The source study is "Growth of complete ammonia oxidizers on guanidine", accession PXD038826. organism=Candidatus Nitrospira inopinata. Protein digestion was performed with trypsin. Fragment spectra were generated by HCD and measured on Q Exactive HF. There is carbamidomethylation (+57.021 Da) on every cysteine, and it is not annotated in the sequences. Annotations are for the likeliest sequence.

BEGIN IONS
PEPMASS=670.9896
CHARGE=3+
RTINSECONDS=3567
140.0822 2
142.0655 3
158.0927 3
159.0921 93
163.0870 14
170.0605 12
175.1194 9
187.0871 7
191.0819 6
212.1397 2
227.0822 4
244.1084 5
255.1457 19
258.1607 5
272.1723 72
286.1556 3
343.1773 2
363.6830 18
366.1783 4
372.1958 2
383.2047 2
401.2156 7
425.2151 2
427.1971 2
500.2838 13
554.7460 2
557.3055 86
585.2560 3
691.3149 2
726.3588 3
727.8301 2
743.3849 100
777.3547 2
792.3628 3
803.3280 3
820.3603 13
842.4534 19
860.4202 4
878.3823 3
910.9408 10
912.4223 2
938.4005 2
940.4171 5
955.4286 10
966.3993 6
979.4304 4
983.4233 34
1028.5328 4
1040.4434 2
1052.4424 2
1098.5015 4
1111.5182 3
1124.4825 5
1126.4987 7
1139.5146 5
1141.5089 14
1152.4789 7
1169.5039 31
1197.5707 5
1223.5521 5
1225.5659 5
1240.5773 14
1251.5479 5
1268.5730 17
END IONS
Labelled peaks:
175.12	y1
272.17	y2
401.22	y3
500.28	y4
557.31	y5
743.38	y6
372.20	y6^2+
842.45	y7
1028.53	y8
860.42	y13^2+
910.94	y14^2+
191.08	b1
691.31	b5
820.36	b6
983.42	b7
1169.50	b8
585.26	b8^2+
1268.57	b9
727.83	b10^2+
158.09	y1-NH3
255.15	y2-NH3
383.20	y3-H2O
726.36	y6-NH3
363.68	y6-NH3^2+
803.33	b6-NH3
966.40	b7-NH3
1152.48	b8-NH3
1251.55	b9-NH3
163.09	a1
792.36	a6
955.43	a7
1141.51	a8
1240.58	a9
244.11	internal WG
258.16	internal WV-CO
286.16	internal WV
343.18	internal VWG
159.09	imm W
Rank 1: (carb)-FTNEREYWVWGVEPR
Confidence: good
Monoisotopic mass: 2009.9384 Da | Mass error: +4.3 ppm | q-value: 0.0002 | Species: Candidatus Nitrospira | Observed mass: 2009.947 Da | Order not shown by the fragments: N3-R5